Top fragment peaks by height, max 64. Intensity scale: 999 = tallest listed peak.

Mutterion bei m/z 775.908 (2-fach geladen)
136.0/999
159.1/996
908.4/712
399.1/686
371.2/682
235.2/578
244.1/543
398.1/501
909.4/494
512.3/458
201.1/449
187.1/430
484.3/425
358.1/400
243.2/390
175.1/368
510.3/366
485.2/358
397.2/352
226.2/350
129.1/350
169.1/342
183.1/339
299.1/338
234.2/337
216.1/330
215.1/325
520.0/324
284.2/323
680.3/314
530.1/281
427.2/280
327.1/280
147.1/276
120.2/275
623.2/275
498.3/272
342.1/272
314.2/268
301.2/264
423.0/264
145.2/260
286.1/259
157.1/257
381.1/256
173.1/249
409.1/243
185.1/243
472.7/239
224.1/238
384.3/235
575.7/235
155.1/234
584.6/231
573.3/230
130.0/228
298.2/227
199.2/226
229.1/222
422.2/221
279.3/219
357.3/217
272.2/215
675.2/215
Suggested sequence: unknown
Precursor neutral mass: 1549.801 Da

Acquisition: The specimen is from Mus musculus. Note that the instrument was Orbitrap Fusion Lumos. MS2 resolution: low (0.5 m/z tolerance).